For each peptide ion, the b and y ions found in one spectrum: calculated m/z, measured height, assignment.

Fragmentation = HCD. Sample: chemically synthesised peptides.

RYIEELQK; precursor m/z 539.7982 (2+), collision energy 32
147.113 [29] [y1] 275.171 [11] [y2] 320.172 [1] [b2]
346.174 [4] [b5++] 388.255 [8] [y3] 402.716 [2] [b6++]
433.256 [7] [b3] 517.298 [5] [y4] 562.298 [23] [b4]
646.341 [2] [y5] 691.341 [100] [b5] 759.425 [2] [y6]
804.425 [76] [b6] 922.488 [2] [y7] 932.484 [50] [b7]

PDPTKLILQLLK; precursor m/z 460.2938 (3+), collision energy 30
147.113 [34] [y1] 213.087 [98] [b2] 260.197 [24] [y2]
326.687 [9] [b6++] 373.281 [19] [y3] 383.229 [8] [b7++]
411.187 [11] [b4] 484.847 [17] [y8++] 501.340 [21] [y4]
535.371 [10] [y9++] 539.282 [13] [b5] 583.897 [100] [y10++]
614.424 [72] [y5] 641.411 [21] [y11++] 652.366 [8] [b6]
727.508 [61] [y6] 840.592 [42] [y7] 878.535 [5] [b8]
968.687 [17] [y8] 1069.734 [6] [y9]

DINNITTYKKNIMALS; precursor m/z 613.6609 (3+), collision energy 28
106.050 [16] [y1] 219.134 [9] [y2] 229.118 [25] [b2]
343.161 [5] [b3] 421.212 [3] [y4] 457.204 [8] [b4]
570.288 [8] [b5] 584.823 [2] [y10++] 596.322 [2] [b10++]
635.347 [11] [y11++] 691.889 [9] [y12++] 748.911 [14] [y13++]
776.433 [2] [y7] 805.932 [100] [y14++] 810.924 [8] [b14++]
867.466 [9] [b15++] 1269.687 [2] [y11]

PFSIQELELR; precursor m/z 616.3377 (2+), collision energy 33
175.119 [26] [y1] 245.128 [49] [b2] 288.203 [28] [y2]
332.160 [39] [b3] 394.219 [3] [y6++] 417.246 [13] [y3]
445.245 [4] [b4] 530.330 [15] [y4] 573.303 [7] [b5]
659.372 [25] [y5] 702.346 [3] [b6] 787.431 [49] [y6]
815.430 [2] [b7] 900.515 [23] [y7] 987.547 [100] [y8]
1057.556 [1] [b9] 1134.615 [36] [y9]